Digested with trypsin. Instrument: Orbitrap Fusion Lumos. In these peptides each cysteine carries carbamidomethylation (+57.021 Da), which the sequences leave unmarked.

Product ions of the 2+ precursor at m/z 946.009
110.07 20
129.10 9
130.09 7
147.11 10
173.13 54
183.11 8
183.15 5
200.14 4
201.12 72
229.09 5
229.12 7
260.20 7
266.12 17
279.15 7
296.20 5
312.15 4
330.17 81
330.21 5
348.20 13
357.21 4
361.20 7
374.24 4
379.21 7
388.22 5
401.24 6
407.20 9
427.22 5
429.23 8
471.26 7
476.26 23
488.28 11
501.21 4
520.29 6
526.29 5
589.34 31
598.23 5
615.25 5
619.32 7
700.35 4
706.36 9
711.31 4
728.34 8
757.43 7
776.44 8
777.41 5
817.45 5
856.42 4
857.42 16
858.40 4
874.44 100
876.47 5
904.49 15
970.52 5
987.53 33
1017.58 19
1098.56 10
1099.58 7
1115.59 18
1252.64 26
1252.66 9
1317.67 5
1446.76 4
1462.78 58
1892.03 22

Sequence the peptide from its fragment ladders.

The neutral mass of the precursor (m/z 946.009, 2+) is 1890.003 Da.

y series from the C-terminal end, starting value H2O + H+ (19.018):
y1 147.11: +128.09 = K
y2 260.20: +113.09 = L/I
y3 374.24: +114.04 = N
y4 488.28: +114.04 = N
y5 619.32: +131.04 = M
y6 706.36: +87.04 = S
y8 874.44: +168.08 = possibly A + P (order not shown)
y9 987.53: +113.09 = L/I
y10 1115.59: +128.06 = Q
y11 1252.64: +137.05 = H
y13 1462.78: +210.14 = possibly L/I + P (order not shown)
From: last y ion; to: whole peptide (MH+); difference: 428.23 = residues left unassigned

From a start of one proton (1.007), the b ions read from the N-terminal end:
b2 201.12: +200.11 = possibly L/I + S, or T + V (order not shown)
b3 330.17: +129.05 = E
b4 429.23: +99.06 = V
b5 526.29: +97.06 = P
b? 904.49: +378.20 = residues left unassigned
b? 1017.58: +113.09 = L/I

Between the cleavages of b 526.29 and y 1252.64, by the precursor mass: 113.09 = L/I

Sequence with mass gaps: {200.11}EVPLHQL{168.08}SMNNLK. Leu and Ile weigh the same, so both are written L.

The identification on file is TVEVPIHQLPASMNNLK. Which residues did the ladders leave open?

200.11: TV, 200.116 by calculation
168.08: PA, 168.090 by calculation
Whole peptide: calculated 1890.003 Da, measured 1890.003.

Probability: 0.99
Peak assignments: immonium H at 110.07, y1-H2O at 129.10, y1-NH3 at 130.09, y1 at 147.11, a2 at 173.13, b2-H2O at 183.11, b2 at 201.12, internal NN at 229.09, internal VE at 229.12, y2 at 260.20, internal HQ at 266.12, b3-H2O at 312.15, b3 at 330.17, internal PIH at 348.20, y3-NH3 at 357.21, y3 at 374.24, internal IHQ at 379.21, a4 at 401.24, b4 at 429.23, y4-NH3 at 471.26, internal PIHQ at 476.26, y4 at 488.28, internal PASMN at 501.21, b5 at 526.29, internal PIHQL at 589.34, internal PASMNN at 615.25, y5 at 619.32, y6 at 706.36, y8-NH3 at 857.42, y8 at 874.44, b8 at 904.49, y9 at 987.53, b9 at 1017.58, y10-NH3 at 1098.56, y10 at 1115.59, y11 at 1252.64, y13 at 1462.78